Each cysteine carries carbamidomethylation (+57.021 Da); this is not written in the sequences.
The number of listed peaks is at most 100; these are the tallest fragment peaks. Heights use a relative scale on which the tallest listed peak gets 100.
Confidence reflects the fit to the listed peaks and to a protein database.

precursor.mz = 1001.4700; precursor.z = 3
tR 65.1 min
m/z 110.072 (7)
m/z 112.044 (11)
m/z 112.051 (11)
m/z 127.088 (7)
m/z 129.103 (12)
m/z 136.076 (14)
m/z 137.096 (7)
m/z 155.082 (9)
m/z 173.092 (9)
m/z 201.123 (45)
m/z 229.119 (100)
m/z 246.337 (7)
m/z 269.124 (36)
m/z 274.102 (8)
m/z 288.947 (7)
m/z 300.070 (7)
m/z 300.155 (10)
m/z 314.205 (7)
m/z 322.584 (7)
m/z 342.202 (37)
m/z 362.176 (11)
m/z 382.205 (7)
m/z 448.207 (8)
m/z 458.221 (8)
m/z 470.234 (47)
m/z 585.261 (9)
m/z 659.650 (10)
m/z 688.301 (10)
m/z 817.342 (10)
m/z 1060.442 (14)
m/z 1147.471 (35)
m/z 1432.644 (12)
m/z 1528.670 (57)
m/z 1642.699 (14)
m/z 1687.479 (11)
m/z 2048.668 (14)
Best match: IDIATGDLTM(ox)IAENPGNISGWMTDHEGK
Reliability: 90%
Also possible: none
Modified residues: oxidation on M10; Formula: C127H200N34O46S2; Backbone bonds with an ion: 9 of 27; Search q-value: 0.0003; Protein match: Peptidase S9 prolyl oligopeptidase active sitedomain-containing protein (TPE_2272, S6A4T1); Location: 166-193; Precursor neutral mass: 3001.388 Da
Ions assigned:
  470.234 y4
  585.261 y5
  817.342 y7
  1060.442 y9
  1147.471 y10
  1528.670 y14
  1642.699 y15
  229.119 b2
  342.202 b3
  129.103 y1-H2O
  201.123 a2
  314.205 a3
  155.082 int. PG
  173.092 int. AT
  269.124 int. NPG
  274.102 int. TGD
  300.155 int. DIA
  382.205 int. PGNI
  110.072 imm H

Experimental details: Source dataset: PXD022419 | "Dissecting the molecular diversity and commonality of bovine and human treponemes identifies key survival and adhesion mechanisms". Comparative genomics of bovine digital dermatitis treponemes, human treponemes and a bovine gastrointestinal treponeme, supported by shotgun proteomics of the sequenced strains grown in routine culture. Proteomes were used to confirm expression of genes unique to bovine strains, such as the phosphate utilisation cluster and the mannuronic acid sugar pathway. The sample: organism: Treponema pedis; material: cell pellet. The peptides result from digestion with trypsin. Instrument | Q Exactive.